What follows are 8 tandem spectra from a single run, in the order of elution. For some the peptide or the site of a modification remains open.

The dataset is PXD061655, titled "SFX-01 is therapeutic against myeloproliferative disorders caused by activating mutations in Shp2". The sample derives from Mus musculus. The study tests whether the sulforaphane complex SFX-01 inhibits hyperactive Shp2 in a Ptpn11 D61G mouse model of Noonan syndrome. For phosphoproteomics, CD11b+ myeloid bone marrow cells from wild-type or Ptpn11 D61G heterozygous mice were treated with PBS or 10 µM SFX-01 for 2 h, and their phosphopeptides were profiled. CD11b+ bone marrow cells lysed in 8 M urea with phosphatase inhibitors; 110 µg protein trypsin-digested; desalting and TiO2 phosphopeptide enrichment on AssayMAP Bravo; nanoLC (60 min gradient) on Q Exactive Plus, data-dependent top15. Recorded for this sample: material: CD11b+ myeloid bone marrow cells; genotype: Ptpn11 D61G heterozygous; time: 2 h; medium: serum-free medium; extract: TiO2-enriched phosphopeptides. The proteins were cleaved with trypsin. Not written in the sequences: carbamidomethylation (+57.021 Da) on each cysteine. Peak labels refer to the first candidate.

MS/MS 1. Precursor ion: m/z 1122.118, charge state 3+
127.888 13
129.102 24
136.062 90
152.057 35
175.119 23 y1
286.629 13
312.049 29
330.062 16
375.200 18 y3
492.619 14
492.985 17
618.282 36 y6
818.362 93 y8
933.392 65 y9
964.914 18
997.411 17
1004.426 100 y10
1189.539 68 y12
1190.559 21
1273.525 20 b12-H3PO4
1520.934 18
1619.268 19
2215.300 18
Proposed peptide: STS[+79.9663]DNREEAEATPETEM[+15.9949]EAGKADAEGGEAER picked at isotope +1
Confidence: unlikely, 25%
Could also be: STSDNREEAEAT[+79.9663]PETEM[+15.9949]EAGKADAEGGEAER picked at isotope +1 [unlikely, 25%]; S[+79.9663]TSDNREEAEATPETEM[+15.9949]EAGKADAEGGEAER picked at isotope +1 [unlikely, 20%]; ST[+79.9663]SDNREEAEATPETEM[+15.9949]EAGKADAEGGEAER picked at isotope +1 [unlikely, 10%]; none of these [unlikely, 20%]
Positional isomers that this scan does not fully resolve.

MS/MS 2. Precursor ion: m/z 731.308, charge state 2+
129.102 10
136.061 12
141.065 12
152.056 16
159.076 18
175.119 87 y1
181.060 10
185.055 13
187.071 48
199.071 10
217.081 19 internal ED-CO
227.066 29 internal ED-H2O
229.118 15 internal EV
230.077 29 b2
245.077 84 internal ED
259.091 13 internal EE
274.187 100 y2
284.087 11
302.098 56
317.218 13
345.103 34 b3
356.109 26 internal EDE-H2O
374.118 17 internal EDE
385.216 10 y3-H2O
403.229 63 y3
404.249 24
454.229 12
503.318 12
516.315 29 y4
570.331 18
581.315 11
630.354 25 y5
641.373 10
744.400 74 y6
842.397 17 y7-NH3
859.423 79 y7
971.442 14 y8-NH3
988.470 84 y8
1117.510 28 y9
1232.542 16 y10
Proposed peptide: [+43.0058]-GEDEEDNNLEVR
Confidence: probable, 85%
Could also be: none of these [unlikely, 15%]
Formula: C56H88N18O28
Theoretical neutral mass: 1460.6015 Da

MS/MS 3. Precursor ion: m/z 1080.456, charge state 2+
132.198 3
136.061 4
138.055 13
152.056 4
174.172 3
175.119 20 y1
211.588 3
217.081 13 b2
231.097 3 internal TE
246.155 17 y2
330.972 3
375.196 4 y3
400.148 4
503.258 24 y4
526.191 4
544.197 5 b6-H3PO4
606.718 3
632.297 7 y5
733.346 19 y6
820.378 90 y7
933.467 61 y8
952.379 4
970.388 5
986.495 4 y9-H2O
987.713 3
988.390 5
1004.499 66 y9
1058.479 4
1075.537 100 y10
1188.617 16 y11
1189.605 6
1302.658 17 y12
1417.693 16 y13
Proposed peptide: SEGSNS[+79.9663]TDNIAALSTEQEAR
Confidence: possible, 55%
Could also be: SEGS[+79.9663]NSTDNIAALSTEQEAR [unlikely, 35%]
Positional isomers that this scan does not fully resolve.

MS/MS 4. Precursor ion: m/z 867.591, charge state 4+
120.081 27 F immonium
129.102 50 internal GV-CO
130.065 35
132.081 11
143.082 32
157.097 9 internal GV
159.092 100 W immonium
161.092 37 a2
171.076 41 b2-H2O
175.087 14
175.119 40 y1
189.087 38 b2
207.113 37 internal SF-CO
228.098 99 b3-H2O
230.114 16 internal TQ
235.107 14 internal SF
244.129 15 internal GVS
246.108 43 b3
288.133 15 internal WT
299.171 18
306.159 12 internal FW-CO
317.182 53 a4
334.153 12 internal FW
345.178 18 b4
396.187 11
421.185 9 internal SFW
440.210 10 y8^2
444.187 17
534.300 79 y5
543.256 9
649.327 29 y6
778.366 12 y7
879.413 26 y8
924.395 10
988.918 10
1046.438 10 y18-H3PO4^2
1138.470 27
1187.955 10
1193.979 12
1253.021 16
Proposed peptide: STGVSFWTQDS[+79.9663]DENEQERQS[+79.9663]DTEDGSSKR picked at isotope +2
Confidence: unlikely, 35%
Could also be: STGVSFWT[+79.9663]QDSDENEQERQS[+79.9663]DTEDGSSKR picked at isotope +2 [unlikely, 25%]; STGVS[+79.9663]FWTQDSDENEQERQS[+79.9663]DTEDGSSKR picked at isotope +2 [unlikely, 20%]; none of these [unlikely, 20%]
Positional isomers that this scan does not fully resolve.

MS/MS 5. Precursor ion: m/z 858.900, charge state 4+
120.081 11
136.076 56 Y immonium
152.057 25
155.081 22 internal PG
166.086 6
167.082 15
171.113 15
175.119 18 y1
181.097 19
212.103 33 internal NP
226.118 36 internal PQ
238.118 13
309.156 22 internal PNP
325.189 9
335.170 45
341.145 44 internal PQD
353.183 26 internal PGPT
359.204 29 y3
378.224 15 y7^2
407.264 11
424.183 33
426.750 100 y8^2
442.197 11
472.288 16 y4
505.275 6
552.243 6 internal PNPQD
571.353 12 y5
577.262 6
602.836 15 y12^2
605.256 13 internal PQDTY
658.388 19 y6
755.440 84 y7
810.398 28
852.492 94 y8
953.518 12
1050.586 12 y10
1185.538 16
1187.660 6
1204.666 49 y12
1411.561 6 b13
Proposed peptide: TS[+79.9663]SDSALHTSVMNPNPQDTYPGPTPPSVLPSR picked at isotope +2
Confidence: unlikely, 20%
Could also be: TSS[+79.9663]DSALHTSVMNPNPQDTYPGPTPPSVLPSR picked at isotope +2 [unlikely, 15%]; TSSDSALHTS[+79.9663]VMNPNPQDTYPGPTPPSVLPSR picked at isotope +2 [unlikely, 15%]; TSSDS[+79.9663]ALHTSVMNPNPQDTYPGPTPPSVLPSR picked at isotope +2 [unlikely, 15%]; none of these [unlikely, 35%]
Positional isomers that this scan does not fully resolve.

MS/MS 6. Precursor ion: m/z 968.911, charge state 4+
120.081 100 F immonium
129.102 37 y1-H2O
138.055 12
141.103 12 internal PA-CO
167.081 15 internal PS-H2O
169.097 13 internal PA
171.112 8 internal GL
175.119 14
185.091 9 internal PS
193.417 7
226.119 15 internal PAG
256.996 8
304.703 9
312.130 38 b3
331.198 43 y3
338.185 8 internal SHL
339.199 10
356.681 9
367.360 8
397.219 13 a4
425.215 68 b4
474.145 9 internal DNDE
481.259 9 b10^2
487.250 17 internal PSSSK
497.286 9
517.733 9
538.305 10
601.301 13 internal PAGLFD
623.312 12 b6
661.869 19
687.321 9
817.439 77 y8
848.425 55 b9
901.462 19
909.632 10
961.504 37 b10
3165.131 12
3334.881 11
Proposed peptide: SSHLPTPAGLFDDDDNDNDEDDNNFFM[+15.9949]PSSSKPSK picked at isotope +1
Confidence: possible, 55%
Could also be: none of these [possible, 45%]

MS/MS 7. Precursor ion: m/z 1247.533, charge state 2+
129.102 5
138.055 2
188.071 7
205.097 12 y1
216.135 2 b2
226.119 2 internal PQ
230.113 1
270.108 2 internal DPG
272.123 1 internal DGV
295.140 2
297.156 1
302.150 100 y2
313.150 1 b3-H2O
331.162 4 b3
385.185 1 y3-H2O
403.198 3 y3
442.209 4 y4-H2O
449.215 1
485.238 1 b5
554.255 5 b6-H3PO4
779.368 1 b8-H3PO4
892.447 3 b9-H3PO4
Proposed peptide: SKDPGS[+79.9663]PQLNQEAMADGVEGTPW
Confidence: probable, 90%
Formula: C102H157N28O41PS
Theoretical neutral mass: 2493.0519 Da
Specificity: one end was not made by the enzyme

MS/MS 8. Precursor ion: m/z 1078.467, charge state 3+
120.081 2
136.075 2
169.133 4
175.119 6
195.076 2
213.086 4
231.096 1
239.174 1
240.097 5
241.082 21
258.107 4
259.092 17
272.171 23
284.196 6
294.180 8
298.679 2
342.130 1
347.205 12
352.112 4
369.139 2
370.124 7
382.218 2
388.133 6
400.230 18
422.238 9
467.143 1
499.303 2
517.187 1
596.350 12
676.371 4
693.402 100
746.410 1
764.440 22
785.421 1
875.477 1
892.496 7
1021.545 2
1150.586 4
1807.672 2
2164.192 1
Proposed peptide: none found